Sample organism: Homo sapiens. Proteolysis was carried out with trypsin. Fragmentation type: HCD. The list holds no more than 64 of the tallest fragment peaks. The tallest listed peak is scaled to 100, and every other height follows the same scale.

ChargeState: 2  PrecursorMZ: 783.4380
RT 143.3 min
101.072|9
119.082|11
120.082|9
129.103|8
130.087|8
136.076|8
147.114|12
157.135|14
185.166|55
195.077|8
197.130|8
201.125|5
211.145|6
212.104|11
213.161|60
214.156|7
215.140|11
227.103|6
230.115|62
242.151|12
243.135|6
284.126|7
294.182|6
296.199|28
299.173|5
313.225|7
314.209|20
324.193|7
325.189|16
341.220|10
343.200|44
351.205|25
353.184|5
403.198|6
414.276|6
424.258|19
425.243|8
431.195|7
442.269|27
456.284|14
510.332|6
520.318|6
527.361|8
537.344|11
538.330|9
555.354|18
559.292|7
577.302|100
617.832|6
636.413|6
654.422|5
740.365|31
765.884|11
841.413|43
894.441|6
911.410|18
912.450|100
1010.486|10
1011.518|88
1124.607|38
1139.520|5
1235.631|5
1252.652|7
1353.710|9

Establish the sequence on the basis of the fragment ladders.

The neutral mass calculated from the precursor m/z 783.4380 and charge 2+ is 1564.861 Da.

From the C-terminus, the y series, with water plus one proton (19.018) as its origin:
y1 147.114: +128.096 = K
y2 294.182: +147.068 = F
y3 351.205: +57.023 = G
y5 577.302: +226.097 = a mass that would fit E + P
y6 740.365: +163.063 = Y
y7 841.413: +101.048 = T
y8 912.450: +71.037 = A
y9 1011.518: +99.068 = V
y10 1124.607: +113.089 = L/I
y11 1252.652: +128.045 = Q
y12 1353.710: +101.058 = T
Delta mass, final y ion to intact peptide (MH+): 212.16 = a mass that would fit L/I + V

We read the b series from the N-terminus, starting from a proton (1.007):
b2 213.161: +212.154 = a mass that would fit L/I + V
b3 314.209: +101.048 = T
b4 442.269: +128.060 = Q
b5 555.354: +113.085 = L/I
b6 654.422: +99.068 = V

These steps get as far as <gap 212.154>TQLVATY<gap 226.097>GFK, leaving the gaps open. L stands for leucine or isoleucine, which have the same mass.

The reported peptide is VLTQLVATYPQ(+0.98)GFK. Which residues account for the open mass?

VL accounts for the 212.154 gap (calc. 212.152).
PQ(+0.98) accounts for the 226.097 gap (calc. 226.095).
Calculated mass 1564.850 Da; observed 1564.861 Da.

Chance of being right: 99%
Interpreted peaks: 101.072 Q immonium, 120.082 F immonium, 129.103 y1-H2O+, 130.087 y1-NH3+, 136.076 Y immonium, 147.114 y1+, 185.166 a2+, 197.130 int(LT-H2O), 212.104 int(TQ-H2O), 213.161 b2+, 214.156 int(QL-CO), 215.140 int(LT), 227.103 int(PQ(+0.98)), 230.115 int(TQ), 242.151 int(QL), 284.126 int(PQ(+0.98)G), 294.182 y2+, 296.199 b3-H2O+, 314.209 b3+, 325.189 int(LTQ-H2O), 341.220 int(QLV), 343.200 int(LTQ), 351.205 y3+, 414.276 a4+, 424.258 b4-H2O+, 425.243 b4-NH3+, 431.195 int(PQ(+0.98)GF), 442.269 b4+, 456.284 int(LTQL), 527.361 a5+, 537.344 b5-H2O+, 538.330 b5-NH3+, 555.354 b5+, 577.302 y5+, 617.832 y11-H2O++, 636.413 b6-H2O+, 654.422 b6+, 740.365 y6+, 841.413 y7+, 894.441 y8-H2O+, 912.450 y8+, 1011.518 y9+, 1124.607 y10+, 1235.631 y11-NH3+, 1252.652 y11+, 1353.710 y12+